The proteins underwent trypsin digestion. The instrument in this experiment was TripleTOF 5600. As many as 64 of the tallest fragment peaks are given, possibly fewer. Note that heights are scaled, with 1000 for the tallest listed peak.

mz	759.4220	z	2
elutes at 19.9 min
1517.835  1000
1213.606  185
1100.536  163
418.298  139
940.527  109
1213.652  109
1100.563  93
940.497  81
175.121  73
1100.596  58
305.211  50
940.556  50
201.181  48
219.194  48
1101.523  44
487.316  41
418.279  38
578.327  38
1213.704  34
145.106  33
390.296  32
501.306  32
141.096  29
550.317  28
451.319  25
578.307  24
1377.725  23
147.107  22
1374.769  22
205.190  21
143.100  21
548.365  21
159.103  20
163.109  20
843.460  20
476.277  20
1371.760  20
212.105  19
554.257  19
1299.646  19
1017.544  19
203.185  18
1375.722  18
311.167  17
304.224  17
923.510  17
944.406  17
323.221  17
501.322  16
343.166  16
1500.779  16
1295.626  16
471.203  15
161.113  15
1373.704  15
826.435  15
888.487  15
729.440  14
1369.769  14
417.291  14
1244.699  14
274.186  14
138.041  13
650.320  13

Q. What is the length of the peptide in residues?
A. 10 residues long.

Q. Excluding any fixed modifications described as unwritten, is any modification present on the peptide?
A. Yes, the peptide has an iTRAQ 8-plex tag on the N-terminus and carbamidomethylation on C2.

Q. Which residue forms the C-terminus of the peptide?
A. Arginine, i.e. R.

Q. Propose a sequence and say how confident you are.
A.
- [iTRAQ8plex]-IC[Carbamidomethyl]PNVENIVR, secure, 99%

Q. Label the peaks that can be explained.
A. y1 (175.121), y2 (274.186), y4 (501.322), y6 (729.440), y7 (843.460), y8 (940.527), y9 (1100.563), b1 (418.298), b2 (578.327), b5 (888.487), b6 (1017.544), y7-17 (826.435), y8-17 (923.510), a1 (390.296)

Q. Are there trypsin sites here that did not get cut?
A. It has none.

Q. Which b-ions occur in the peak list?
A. b1, b2, b5 and b6.

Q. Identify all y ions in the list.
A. y1, y2, y4, y6, y7, y8 and y9.

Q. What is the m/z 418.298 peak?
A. The ion observed at m/z 418.298 is b1. It represents the first residue (I), charge 1+.